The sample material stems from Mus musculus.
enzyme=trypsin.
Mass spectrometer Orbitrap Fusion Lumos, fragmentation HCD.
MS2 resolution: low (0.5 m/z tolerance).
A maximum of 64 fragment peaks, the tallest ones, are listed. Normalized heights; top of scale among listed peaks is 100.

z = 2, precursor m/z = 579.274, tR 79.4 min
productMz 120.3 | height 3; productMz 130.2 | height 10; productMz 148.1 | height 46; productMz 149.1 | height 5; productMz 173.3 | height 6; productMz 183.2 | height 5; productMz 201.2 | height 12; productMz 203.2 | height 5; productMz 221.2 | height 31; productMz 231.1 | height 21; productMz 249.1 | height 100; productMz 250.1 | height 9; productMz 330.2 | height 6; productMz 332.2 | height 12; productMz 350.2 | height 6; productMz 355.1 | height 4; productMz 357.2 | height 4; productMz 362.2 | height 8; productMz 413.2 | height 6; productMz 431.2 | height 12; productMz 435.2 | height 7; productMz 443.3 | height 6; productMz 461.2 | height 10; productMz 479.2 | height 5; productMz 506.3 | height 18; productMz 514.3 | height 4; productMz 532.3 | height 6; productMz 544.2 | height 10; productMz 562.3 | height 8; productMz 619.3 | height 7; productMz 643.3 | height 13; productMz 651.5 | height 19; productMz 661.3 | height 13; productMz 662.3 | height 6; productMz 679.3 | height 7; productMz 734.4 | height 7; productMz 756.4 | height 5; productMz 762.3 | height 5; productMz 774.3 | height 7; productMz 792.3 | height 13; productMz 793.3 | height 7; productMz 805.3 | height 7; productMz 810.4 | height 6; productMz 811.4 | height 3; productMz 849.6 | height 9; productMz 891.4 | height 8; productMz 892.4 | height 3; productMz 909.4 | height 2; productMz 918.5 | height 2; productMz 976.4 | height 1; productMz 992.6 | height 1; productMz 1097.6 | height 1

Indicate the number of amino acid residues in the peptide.
9 amino acid residues.

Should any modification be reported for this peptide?
Yes, it bears oxidation on M5.

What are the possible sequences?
{"LHVFM[+15.9949]HQET": 0.95}

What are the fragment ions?
mz,ion
231.1,y2-H2O
249.1,y2
332.2,b3-H2O
350.2,b3
479.2,b4-H2O
514.3,y4
643.3,y5-H2O
661.3,y5
662.3,y5 isotope
891.4,b7-H2O
909.4,b7

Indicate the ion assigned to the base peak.
The peak at m/z 249.1 is the ion y2, which here means the last 2 residues (ET), charge 1+.

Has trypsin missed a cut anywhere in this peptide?
No missed sites.

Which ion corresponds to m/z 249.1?
The peak at m/z 249.1 belongs to y2, i.e. the last 2 residues (ET), charge 1+.

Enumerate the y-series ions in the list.
y2, y4 and y5.